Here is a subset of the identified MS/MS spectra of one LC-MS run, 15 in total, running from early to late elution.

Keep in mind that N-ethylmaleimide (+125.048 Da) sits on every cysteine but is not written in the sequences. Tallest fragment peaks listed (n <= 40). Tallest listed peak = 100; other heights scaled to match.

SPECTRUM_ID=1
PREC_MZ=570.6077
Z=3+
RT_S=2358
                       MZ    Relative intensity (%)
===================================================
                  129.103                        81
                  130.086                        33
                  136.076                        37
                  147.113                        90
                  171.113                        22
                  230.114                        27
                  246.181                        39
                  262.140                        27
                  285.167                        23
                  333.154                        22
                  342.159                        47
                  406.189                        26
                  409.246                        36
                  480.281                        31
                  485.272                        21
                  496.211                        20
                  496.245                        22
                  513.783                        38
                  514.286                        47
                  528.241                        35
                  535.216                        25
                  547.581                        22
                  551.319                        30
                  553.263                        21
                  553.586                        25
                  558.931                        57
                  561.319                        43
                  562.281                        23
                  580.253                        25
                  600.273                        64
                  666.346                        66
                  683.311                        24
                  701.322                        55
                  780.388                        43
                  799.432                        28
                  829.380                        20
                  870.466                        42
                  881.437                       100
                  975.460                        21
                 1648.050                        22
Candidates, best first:
- QREGETQTNDAAYVK - almost certain
Formula: C70H112N22O28; Precursor error: -0.2 ppm; Cleavages seen: 11 of 14
Matched peaks:
ion	m/z
y8	881.437
y1	147.113
y1-H2O	129.103
y6	666.346
b5	600.273
b6	701.322
b6-H2O++	342.159
y7	780.388
y2	246.181
imm(Y)	136.076
y3	409.246
y1-NH3	130.086
y4	480.281
y5	551.319
int TQ	230.114
b7-H2O++	406.189
b10++	580.253
b6-H2O	683.311
b2	285.167
y9-H2O++	496.245
b7	829.380

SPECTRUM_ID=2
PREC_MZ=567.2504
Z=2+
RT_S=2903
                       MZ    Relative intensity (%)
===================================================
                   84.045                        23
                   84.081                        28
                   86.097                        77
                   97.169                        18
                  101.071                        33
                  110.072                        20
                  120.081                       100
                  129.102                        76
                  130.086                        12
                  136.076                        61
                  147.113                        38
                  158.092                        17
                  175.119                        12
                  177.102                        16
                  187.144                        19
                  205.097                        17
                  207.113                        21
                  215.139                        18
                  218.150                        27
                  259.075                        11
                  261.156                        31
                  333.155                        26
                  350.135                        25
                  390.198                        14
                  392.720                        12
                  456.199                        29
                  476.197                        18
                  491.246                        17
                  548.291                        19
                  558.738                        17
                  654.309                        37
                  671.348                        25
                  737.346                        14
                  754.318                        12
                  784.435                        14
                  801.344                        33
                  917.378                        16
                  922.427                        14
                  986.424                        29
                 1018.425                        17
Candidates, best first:
- FGQM[Oxidation]YTEGGK - almost certain
Formula: C49H72N12O17S; Precursor error: +0.3 ppm; Cleavages seen: 8 of 9
Matched peaks:
ion	m/z
imm(F)	120.081
y1-H2O	129.102
imm(Y)	136.076
y1	147.113
y6	654.309
imm(Q)	101.071
y7	801.344
y3	261.156
y9	986.424
y8-H2O++	456.199
imm(K-NH3)	84.081
b3	333.155
imm(E-H2O)	84.045
b2	205.097
precursor-NH3++	558.738
y5	491.246
a2	177.102
y4	390.198
y7-CH4SO	737.346
y9-CH4SO	922.427
y1-NH3	130.086

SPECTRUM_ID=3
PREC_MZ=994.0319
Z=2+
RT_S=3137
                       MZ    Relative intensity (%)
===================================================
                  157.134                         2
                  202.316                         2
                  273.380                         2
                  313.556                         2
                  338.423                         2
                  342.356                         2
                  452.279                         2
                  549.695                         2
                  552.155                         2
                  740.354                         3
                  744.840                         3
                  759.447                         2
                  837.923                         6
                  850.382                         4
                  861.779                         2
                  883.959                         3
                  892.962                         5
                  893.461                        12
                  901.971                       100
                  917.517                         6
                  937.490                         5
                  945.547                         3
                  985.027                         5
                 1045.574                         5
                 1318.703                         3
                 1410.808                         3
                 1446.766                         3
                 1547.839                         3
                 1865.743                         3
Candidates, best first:
- IAPGTTQSSVQGTQTVQRK - highly likely
Formula: C82H143N27O30; Precursor error: -0.1 ppm; Cleavages seen: 7 of 18
Matched peaks:
ion	m/z
y17++	901.971
y17-NH3++	893.461
y8	917.517
y18++	937.490
y17-H2O++	892.962
precursor-H2O++	985.027
y9	1045.574
y13	1446.766
y12	1318.703
a2	157.134
y6	759.447

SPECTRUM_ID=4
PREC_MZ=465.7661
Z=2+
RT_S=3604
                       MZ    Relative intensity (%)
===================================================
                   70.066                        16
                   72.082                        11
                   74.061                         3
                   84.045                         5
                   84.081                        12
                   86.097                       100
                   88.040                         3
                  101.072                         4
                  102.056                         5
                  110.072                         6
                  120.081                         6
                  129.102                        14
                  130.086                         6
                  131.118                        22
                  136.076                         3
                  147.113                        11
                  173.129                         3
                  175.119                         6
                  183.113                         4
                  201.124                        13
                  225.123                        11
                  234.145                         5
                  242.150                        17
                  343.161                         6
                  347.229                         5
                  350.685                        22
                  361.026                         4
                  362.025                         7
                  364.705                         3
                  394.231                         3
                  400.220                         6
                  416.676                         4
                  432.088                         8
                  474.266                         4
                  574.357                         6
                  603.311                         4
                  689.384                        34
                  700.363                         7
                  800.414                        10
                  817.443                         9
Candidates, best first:
- LQDVQLSK - almost certain
Formula: C40H71N11O14; Precursor error: -0.6 ppm; Cleavages seen: 6 of 7
Matched peaks:
ion	m/z
imm(L/I)	86.097
y6	689.384
b2	242.150
y1-H2O	129.102
int LS	201.124
imm(K-NH3)	84.081
y1	147.113
imm(V)	72.082
b2-NH3	225.123
y7-NH3	800.414
y7	817.443
int QDV	343.161
y7-H2O++	400.220
y1-NH3	130.086
y5	574.357
y2	234.145
y3	347.229
imm(Q-NH3)	84.045
int LS-H2O	183.113
imm(Q)	101.072
int LS-CO	173.129
imm(D)	88.040

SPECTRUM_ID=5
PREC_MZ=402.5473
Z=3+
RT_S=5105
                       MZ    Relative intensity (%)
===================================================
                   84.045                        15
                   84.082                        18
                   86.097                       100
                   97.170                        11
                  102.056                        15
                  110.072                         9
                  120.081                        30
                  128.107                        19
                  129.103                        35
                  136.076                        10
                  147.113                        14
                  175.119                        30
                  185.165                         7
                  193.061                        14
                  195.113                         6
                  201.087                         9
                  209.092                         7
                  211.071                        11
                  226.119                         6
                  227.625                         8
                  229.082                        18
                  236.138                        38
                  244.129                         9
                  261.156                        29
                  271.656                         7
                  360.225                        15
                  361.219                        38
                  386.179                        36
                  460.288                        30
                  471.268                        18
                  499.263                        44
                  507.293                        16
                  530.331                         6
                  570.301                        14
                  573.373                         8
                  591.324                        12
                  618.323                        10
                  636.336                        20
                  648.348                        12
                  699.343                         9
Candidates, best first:
- DRNIAEFVNK - almost certain
Formula: C52H84N16O17; Precursor error: +0.0 ppm; Cleavages seen: 7 of 9
Matched peaks:
ion	m/z
imm(L/I)	86.097
b4	499.263
b3	386.179
y1-H2O	129.103
imm(F)	120.081
y2	261.156
y5	636.336
imm(K-NH3)	84.082
a4	471.268
y4	507.293
imm(E)	102.056
y3	360.225
imm(E-H2O)	84.045
b5	570.301
y1	147.113
y5-H2O	618.323
y2-NH3	244.129
int AE	201.087
b6	699.343

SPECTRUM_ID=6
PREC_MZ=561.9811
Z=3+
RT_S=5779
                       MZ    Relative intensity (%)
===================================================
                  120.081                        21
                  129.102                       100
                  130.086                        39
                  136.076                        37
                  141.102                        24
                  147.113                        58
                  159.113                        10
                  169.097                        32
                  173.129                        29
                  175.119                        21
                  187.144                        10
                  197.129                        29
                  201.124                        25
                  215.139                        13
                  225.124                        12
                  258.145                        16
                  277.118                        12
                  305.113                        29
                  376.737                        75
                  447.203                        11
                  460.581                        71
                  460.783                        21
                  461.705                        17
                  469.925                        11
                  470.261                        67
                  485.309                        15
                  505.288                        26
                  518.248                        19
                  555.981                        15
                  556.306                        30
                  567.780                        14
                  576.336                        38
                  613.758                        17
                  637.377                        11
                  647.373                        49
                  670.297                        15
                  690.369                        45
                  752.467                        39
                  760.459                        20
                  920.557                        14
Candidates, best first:
- [Gln->pyro-Glu]-QLADKKQELASTLQK - highly likely
Formula: C73H126N20O25; Precursor error: +0.7 ppm; Cleavages seen: 6 of 14
Matched peaks:
ion	m/z
y1-H2O	129.102
y1	147.113
y6	647.373
y1-NH3	130.086
y5	576.336
precursor-NH3+++	556.306
a2	197.129
y7	760.459
y2-NH3	258.145
precursor-H2O+++	555.981
b2	225.124
y11++	637.377

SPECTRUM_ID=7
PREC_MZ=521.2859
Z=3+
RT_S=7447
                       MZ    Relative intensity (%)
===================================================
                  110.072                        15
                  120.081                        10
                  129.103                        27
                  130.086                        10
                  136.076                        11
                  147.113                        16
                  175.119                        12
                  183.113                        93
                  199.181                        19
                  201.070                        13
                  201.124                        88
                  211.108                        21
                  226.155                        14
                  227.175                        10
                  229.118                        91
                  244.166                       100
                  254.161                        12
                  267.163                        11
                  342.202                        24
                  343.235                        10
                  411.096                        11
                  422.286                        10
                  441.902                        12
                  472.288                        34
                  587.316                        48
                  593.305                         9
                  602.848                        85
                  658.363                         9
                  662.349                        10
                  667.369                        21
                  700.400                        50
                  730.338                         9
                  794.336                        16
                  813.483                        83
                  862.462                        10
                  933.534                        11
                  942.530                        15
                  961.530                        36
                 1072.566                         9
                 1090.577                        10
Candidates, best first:
- EVEPRPVACIVPK - highly likely
Formula: C70H116N18O20S; Precursor error: +1.6 ppm; Cleavages seen: 5 of 12
Matched peaks:
ion	m/z
y2	244.166
b2	229.118
a2	201.124
y10++	602.848
y1-H2O	129.103
y11++	667.369
b2-H2O	211.108
y1	147.113
y2-H2O	226.155
int PR	254.161
y3	343.235
y1-NH3	130.086
b5-H2O	593.305
y11-H2O++	658.363
Probably co-isolated: VELLDSPIR [z=2] - y1 175.119, b3 342.202, y4 472.288, y5 587.316, y6 700.400, y7 813.483, y8 942.530

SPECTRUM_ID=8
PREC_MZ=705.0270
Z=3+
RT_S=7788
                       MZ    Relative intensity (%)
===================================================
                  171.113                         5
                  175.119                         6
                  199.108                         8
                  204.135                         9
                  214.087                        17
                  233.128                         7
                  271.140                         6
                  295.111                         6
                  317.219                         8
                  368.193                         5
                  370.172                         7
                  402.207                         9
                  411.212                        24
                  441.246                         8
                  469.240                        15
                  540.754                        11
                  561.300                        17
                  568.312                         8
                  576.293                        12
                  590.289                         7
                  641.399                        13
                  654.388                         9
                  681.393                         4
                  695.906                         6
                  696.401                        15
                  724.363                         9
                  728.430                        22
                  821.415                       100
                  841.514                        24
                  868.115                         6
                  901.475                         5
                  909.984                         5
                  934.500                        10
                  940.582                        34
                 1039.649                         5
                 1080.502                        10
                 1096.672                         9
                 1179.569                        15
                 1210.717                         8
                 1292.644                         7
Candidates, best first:
- FM[Oxidation]QSLAEKEVIPYTGVER - highly likely
Formula: C94H149N23O30S; Precursor error: +1.4 ppm; Cleavages seen: 7 of 17
Matched peaks:
ion	m/z
y7	821.415
y7++	411.212
y5	561.300
b10	1179.569
b9++	540.754
y8	934.500
b9	1080.502
y7-H2O++	402.207
y6	724.363
b11	1292.644
b10++	590.289
b2	295.111
y1	175.119
y16-NH3++	901.475
y16++	909.984
Probably co-isolated: TPNGVVLSPVQIGK [z=2] - b2 199.108, y2 204.135, y3 317.219, b4 370.172, b5 469.240, b6 568.312, y6 641.399, b7 681.393, y7 728.430, y8 841.514, y9 940.582, y10 1039.649, y11 1096.672, y12 1210.717

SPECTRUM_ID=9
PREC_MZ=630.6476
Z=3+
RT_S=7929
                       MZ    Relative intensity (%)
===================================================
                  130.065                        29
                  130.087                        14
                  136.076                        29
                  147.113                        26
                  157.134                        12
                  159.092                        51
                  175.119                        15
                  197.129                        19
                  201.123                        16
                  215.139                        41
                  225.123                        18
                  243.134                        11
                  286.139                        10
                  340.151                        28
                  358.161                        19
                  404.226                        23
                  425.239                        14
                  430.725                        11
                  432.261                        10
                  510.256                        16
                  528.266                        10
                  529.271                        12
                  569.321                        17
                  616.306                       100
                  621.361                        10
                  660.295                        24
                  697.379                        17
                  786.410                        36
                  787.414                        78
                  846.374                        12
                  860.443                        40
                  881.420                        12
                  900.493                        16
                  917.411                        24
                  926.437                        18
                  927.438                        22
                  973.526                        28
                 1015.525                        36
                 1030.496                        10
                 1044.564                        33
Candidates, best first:
- KDASGNSWALYQHWVK - almost certain
Formula: C87H124N24O24; Precursor error: -0.6 ppm; Cleavages seen: 9 of 15
Matched peaks:
ion	m/z
imm(W)	159.092
y6	860.443
y8	1044.564
imm(Y)	136.076
y7	973.526
y1	147.113
b7	660.295
b9	917.411
y4	569.321
y5	697.379
y1-NH3	130.087
y15++	881.420
b8	846.374
y6++	430.725
y3	432.261
b10	1030.496

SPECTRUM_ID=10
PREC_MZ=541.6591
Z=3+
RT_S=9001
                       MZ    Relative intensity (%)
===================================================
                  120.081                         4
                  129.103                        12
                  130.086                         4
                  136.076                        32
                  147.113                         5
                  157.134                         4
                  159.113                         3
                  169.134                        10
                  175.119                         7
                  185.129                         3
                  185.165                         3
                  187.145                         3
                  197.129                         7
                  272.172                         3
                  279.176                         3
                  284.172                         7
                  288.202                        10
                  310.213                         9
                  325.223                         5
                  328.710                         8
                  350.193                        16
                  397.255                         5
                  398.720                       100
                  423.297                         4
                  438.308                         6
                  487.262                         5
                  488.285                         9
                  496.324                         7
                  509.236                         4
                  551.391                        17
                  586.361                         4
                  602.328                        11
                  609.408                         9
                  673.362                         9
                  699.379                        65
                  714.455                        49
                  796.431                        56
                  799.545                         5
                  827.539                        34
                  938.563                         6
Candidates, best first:
- KPVLIYLPPNAELR - almost certain
Formula: C77H127N19O19; Precursor error: -0.1 ppm; Cleavages seen: 10 of 13
Matched peaks:
ion	m/z
y7++	398.720
y6	699.379
y7	796.431
b6	714.455
b7	827.539
imm(Y)	136.076
b5	551.391
y6++	350.193
y5	602.328
y2	288.202
int PV-CO	169.134
int PVL	310.213
y4	488.285
y1	175.119
int PV	197.129
b4	438.308
b3	325.223
a7	799.545
int PVLI	423.297
int PVLIY	586.361
int PPNAE	509.236

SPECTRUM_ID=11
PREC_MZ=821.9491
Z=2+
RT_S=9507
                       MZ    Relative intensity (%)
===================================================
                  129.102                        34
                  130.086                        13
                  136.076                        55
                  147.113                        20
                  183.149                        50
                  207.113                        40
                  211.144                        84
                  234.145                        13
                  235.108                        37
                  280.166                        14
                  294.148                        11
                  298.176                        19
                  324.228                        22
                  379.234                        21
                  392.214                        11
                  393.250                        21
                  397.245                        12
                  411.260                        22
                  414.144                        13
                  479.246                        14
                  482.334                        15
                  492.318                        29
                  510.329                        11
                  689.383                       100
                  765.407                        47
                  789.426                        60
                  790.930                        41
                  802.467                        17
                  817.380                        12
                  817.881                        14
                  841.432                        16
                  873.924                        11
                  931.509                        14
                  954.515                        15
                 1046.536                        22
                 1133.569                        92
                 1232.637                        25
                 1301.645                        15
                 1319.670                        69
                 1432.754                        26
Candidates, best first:
- LPISVSDEIPLSSASK - almost certain
Formula: C72H123N17O26; Precursor error: +0.7 ppm; Cleavages seen: 13 of 15
Matched peaks:
ion	m/z
y7	689.383
y11	1133.569
b2	211.144
y13	1319.670
a2	183.149
y15++	765.407
y1-H2O	129.102
b5-H2O	492.318
y14	1432.754
y12	1232.637
b4	411.260
b3	324.228
y10	1046.536
b4-H2O	393.250
y1	147.113
int PIS	298.176
y8	802.467
b8	841.432
a5	482.334
b9	954.515
y5	479.246
int PIS-H2O	280.166
y9	931.509
y2	234.145
y1-NH3	130.086
int PISV	397.245
y4	392.214
b5	510.329

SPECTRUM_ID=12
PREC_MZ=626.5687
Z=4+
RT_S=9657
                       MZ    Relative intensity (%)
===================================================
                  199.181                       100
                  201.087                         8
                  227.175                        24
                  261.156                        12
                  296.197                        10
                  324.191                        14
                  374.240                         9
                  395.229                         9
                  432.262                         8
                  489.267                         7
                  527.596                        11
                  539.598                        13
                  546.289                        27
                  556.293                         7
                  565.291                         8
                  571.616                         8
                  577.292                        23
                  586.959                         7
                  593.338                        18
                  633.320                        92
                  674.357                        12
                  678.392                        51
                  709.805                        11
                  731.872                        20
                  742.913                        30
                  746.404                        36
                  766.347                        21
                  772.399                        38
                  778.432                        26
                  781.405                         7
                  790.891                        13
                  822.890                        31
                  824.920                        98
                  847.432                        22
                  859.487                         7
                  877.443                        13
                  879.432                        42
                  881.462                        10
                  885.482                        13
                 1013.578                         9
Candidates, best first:
- M[Oxidation]ESERDM[Oxidation]LHKEILLISGDLNK - highly likely
Formula: C105H179N29O37S2; Precursor error: -0.0 ppm; Cleavages seen: 9 of 20
Matched peaks:
ion	m/z
y6	633.320
b14++	879.432
y7	746.404
b13++	822.890
y5	546.289
b12++	766.347
y2	261.156
b11++	709.805
y3	374.240
y4	489.267
y8	859.487
Probably co-isolated: LISVDGNYKLPQDWVK [z=3] - b2 227.175, y3 432.262, y6 772.399, y7 885.482, y8 1013.578

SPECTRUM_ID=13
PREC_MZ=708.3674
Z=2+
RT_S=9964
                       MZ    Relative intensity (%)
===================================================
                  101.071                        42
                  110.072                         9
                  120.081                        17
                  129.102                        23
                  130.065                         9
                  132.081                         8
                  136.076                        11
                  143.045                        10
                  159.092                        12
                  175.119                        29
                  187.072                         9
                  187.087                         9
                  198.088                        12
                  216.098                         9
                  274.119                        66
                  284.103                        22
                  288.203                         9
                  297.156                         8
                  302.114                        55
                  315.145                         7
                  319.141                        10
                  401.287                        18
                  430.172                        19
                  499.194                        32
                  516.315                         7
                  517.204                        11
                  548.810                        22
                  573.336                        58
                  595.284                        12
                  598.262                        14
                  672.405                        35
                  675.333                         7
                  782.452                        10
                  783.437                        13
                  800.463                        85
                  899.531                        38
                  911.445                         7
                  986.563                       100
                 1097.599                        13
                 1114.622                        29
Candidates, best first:
- DWQSVQVGDIIR - almost certain
Formula: C62H98N18O20; Precursor error: -0.2 ppm; Cleavages seen: 10 of 11
Matched peaks:
ion	m/z
y9	986.563
y7	800.463
a2	274.119
y5	573.336
b2	302.114
imm(Q)	101.071
y8	899.531
y6	672.405
b4-H2O	499.194
y10	1114.622
y1	175.119
b2-H2O	284.103
y10-H2O++	548.810
b3	430.172
y3	401.287
b5-H2O	598.262
y7-NH3	783.437
y10-NH3	1097.599
int QS-H2O	198.088
imm(W)	159.092
b4	517.204
y7-H2O	782.452
int QS	216.098
y2	288.203
y4	516.315
int WQ	315.145

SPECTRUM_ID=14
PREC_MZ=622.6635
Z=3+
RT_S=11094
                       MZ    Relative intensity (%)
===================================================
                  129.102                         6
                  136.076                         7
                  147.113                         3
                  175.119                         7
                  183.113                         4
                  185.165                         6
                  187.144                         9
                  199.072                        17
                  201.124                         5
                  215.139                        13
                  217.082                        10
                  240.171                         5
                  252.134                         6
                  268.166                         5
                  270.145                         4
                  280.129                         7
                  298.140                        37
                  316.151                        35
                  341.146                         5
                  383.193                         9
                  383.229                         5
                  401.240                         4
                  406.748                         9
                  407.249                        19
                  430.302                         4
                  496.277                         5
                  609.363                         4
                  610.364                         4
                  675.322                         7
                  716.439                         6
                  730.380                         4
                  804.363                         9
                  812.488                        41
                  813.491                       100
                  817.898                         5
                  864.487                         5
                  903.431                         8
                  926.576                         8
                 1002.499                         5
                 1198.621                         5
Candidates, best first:
- TLLPDGAPVVVENAWER - highly likely
Formula: C84H132N22O26; Precursor error: +0.2 ppm; Cleavages seen: 7 of 16
Matched peaks:
ion	m/z
b2	215.139
y6	804.363
a2	187.144
y7	903.431
y1	175.119
y5	675.322
y10	1198.621
b9	864.487
y8	1002.499

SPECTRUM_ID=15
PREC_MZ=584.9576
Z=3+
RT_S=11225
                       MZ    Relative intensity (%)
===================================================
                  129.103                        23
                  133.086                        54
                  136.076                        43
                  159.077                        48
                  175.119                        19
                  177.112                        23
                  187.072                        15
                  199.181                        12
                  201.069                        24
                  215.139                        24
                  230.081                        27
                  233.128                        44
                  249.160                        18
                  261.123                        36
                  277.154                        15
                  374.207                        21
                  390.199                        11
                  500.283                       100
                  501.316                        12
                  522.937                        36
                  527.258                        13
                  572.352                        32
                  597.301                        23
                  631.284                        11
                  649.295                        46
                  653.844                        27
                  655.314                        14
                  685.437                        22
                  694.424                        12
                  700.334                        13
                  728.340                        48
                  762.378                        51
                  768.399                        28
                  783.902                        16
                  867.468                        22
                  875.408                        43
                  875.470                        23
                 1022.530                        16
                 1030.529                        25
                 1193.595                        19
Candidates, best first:
- DAPYLYYVLQHAGDK - almost certain
Formula: C82H117N19O24; Precursor error: -0.5 ppm; Cleavages seen: 9 of 14
Matched peaks:
ion	m/z
a2	159.077
imm(Y)	136.076
y13+++	522.937
y7	768.399
y11++	653.844
y9	1030.529
y1-H2O	129.103
y10++	597.301
y8	867.468
int PYL	374.207
y10	1193.595
y13++	783.902
b2	187.072
y6	655.314
y5	527.258
int PYLYY	700.334
y4	390.199

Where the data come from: Organism of origin: Drosophila melanogaster. Recorded for this sample: strain: S2R+; material: cells; genotype: control knockdown (lacZ dsRNA). Enzyme used for proteolysis: trypsin. Note that the data were acquired on Q Exactive Plus with HCD fragmentation.